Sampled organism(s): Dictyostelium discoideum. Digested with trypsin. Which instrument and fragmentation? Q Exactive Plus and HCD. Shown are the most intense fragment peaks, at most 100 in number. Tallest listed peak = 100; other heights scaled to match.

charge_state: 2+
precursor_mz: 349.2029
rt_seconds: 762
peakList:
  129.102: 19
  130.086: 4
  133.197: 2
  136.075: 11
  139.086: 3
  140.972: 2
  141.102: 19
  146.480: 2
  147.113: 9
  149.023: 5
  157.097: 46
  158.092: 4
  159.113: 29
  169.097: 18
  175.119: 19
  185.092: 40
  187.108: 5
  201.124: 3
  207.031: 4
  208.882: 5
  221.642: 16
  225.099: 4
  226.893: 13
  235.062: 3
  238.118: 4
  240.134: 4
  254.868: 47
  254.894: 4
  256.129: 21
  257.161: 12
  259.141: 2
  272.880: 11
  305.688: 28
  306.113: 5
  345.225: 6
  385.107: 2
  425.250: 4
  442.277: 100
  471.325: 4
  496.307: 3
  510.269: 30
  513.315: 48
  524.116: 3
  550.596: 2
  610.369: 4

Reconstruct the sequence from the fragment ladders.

The uncharged mass of the precursor at m/z 349.2029 (2+) is 696.391 Da.

From a start of water plus a proton (19.018), the y ions read from the C-terminal end:
y1 175.119: +156.101 = R
y3 345.225: +170.106 = a gap that could be A + V, or G + L/I
y4 442.277: +97.052 = P
y5 513.315: +71.038 = A
y6 610.369: +97.054 = P
From the last y ion to the whole peptide (MH+): 87.03 = S

The b ions, taken from the N-terminus, build up from a proton (1.007):
b2 185.092: +184.085 = a gap that could be P + S
b3 256.129: +71.037 = A

From these steps alone: SPAP[gap 170.106]R.

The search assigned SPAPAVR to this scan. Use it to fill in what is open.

170.106 Da is AV, whose residues add up to 170.106.
The peptide's calculated mass is 696.392 Da.

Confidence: near certain
What each peak is:
mz,ion
141.102,int. PA-CO
157.097,a2
158.092,y1-NH3
169.097,int. PA
175.119,y1
185.092,b2
221.642,y4++
238.118,b3-H2O
240.134,int. APA
256.129,b3
257.161,y5++
305.688,y6++
345.225,y3
425.250,y4-NH3
442.277,y4
513.315,y5
610.369,y6